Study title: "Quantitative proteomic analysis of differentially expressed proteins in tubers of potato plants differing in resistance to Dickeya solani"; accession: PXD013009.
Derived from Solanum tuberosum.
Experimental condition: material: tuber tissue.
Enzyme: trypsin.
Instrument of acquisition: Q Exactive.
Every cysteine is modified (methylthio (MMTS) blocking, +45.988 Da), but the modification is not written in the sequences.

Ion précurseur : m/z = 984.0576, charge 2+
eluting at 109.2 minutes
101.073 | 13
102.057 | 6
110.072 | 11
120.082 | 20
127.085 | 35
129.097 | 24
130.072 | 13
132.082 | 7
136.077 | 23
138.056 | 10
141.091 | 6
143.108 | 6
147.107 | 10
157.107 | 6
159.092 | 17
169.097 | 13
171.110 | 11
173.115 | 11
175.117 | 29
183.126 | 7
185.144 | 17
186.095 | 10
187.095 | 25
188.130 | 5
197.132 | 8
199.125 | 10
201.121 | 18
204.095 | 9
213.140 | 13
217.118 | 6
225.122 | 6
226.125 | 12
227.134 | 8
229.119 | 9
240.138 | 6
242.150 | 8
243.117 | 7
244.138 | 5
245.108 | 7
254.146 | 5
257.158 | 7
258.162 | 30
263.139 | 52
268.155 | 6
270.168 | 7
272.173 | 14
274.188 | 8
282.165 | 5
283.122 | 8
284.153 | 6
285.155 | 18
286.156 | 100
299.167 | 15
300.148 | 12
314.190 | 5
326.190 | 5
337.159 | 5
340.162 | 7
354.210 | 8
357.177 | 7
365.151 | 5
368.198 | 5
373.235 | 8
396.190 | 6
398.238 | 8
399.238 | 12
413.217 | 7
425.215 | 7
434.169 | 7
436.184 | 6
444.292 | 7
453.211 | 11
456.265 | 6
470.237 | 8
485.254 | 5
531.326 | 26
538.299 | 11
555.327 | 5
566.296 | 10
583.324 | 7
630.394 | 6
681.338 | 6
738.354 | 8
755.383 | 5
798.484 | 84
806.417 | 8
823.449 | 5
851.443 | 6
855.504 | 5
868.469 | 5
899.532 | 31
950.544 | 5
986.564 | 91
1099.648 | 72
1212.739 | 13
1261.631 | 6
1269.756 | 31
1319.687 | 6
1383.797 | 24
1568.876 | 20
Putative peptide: VWIGQNGLLSTPAVSAVVR 99%
PTMs: none | Formula: C89H147N25O25 | Theoretical neutral mass: 1966.1000 Da | Observed mass: 1966.101 Da
Labelled peaks:
175.117 → y1
274.188 → y2
444.292 → y4
531.326 → y5
630.394 → y6
798.484 → y8
899.532 → y9
986.564 → y10
1099.648 → y11
1212.739 → y12
1269.756 → y13
1383.797 → y14
1568.876 → y16
286.156 → b2
399.238 → b3
456.265 → b4
755.383 → b7
868.469 → b8
157.107 → y1-H2O
257.158 → y2-NH3
681.338 → b6-NH3
738.354 → b7-NH3
851.443 → b8-NH3
258.162 → a2
169.097 → PA internal
285.155 → NGL internal
357.177 → STPA internal
398.238 → NGLL internal
413.217 → IGQN internal
485.254 → WIGQ internal
159.092 → imm. W